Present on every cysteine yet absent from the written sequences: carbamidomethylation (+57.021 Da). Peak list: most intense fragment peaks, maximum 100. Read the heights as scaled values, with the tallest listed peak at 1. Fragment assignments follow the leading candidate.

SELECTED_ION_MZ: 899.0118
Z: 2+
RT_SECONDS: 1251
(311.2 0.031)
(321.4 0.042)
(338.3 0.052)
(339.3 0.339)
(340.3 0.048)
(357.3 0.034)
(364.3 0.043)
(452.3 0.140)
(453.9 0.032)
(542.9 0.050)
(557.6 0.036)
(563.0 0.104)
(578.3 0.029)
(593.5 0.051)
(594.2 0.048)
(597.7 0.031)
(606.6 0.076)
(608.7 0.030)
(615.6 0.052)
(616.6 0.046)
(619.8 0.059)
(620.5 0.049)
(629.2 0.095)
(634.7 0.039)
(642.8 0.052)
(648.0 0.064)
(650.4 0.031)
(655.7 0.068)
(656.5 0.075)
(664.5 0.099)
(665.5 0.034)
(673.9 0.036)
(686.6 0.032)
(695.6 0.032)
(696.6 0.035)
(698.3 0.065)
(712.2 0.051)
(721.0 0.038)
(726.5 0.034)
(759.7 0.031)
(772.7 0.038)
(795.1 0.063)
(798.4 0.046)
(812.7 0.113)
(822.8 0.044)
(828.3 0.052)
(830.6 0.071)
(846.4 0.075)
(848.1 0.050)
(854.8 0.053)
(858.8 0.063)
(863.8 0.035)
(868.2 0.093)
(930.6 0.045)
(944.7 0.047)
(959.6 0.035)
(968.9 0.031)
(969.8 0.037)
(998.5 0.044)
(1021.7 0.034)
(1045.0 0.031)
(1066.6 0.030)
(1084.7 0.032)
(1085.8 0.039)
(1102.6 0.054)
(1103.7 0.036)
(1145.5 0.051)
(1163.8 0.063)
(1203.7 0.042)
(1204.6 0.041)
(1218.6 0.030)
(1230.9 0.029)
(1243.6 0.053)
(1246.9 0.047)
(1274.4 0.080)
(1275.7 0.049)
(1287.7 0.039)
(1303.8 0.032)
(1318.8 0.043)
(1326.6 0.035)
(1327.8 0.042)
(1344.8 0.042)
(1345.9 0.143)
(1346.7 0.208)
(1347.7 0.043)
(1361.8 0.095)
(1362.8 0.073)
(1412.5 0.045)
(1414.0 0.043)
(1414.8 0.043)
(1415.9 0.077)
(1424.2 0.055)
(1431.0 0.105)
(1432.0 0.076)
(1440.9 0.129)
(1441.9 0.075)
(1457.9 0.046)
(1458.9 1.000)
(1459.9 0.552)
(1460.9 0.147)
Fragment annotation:
- 1458.9: b(15)
- 1459.9: b(15) isotope
- 339.3: y(3)
- 1345.9: b(14)
- 452.3: y(4)
- 1440.9: b(15)-H2O
- 1431.0: a(15)
- 664.5: b(14)-H2O^2
- 1361.8: y(14)
- 1441.9: b(15)-H2O isotope
- 1362.8: y(14) isotope
- 830.6: b(8)
- 1102.6: b(11)
- 944.7: b(9)
- 1327.8: b(14)-H2O
- 1344.8: y(14)-NH3
- 1203.7: b(12)
- 1103.7: b(11) isotope
- 695.6: y(7)
- 1084.7: b(11)-H2O
- 1066.6: y(11)
Putative peptide: ATPR[+10.0083]PTPVNSATAALPSK[+8.0142]
P(correct): 0.99
Modifications: a heavy SILAC label on R4 and a heavy SILAC label on K18
Calculated monoisotopic mass: 1795.9911 Da
Precursor mass error: +10.0 ppm
Share of listed intensity explained: 44%
Bond coverage: 8 of 17
Source protein: Treacle protein (Tcof1, O08784)
Taxon: Mus musculus

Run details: The sample comes from Mus musculus. Sample details: material: embryonic stem cells; silac mix: empty vector IP (light) vs Tet1 FLAG IP (heavy). Digestion enzyme: trypsin. The measurements used LTQ Orbitrap Velos as the mass spectrometer and CID for fragmentation. Fragment tolerance: 0.5 m/z.